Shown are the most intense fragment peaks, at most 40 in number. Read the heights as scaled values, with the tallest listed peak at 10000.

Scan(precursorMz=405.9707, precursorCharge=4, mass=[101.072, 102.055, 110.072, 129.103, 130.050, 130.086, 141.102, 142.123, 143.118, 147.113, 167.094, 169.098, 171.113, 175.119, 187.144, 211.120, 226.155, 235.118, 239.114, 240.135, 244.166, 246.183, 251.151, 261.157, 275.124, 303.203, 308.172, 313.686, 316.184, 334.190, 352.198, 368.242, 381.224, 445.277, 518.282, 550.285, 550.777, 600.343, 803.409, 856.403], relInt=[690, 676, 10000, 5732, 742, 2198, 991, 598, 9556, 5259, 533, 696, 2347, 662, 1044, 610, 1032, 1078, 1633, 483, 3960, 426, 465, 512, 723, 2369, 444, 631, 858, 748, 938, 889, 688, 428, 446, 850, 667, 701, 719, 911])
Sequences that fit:
1. AVLTHPAQGDLHHPK - 0.99
Modified residues: none | Elemental formula: C72H113N23O20 | Monoisotopic mass: 1619.8532 Da | Mass error: +0.3 ppm | Source protein: Kinase-associated lipoprotein B (kapB, Q08429) | Position in protein: 37-51 | Protein's organism: Bacillus subtilis | Observed mass: 1619.854 Da
Annotated peaks: 147.113: y1; 244.166: y2; 381.224: y3; 518.282: y4; 316.184: y5++; 803.409: y7; 550.285: y10++; 171.113: b2; 129.103: y1-H2O; 130.086: y1-NH3; 226.155: y2-H2O; 143.118: a2; 141.102: internal PA-CO; 169.098: internal PA; 211.120: internal TH-CO; 235.118: internal HP; 239.114: internal TH; 251.151: internal LH; 275.124: internal HH; 334.190: internal LTH-H2O; 352.198: internal LTH; 101.072: imm. Q; 110.072: imm. H

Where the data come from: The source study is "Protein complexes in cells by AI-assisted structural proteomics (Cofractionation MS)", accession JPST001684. Sample origin: Bacillus subtilis subsp. subtilis str. 168. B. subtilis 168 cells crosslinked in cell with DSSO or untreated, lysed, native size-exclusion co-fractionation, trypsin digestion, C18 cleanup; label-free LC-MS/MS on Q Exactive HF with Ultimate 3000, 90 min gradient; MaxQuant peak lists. For digestion, trypsin was used.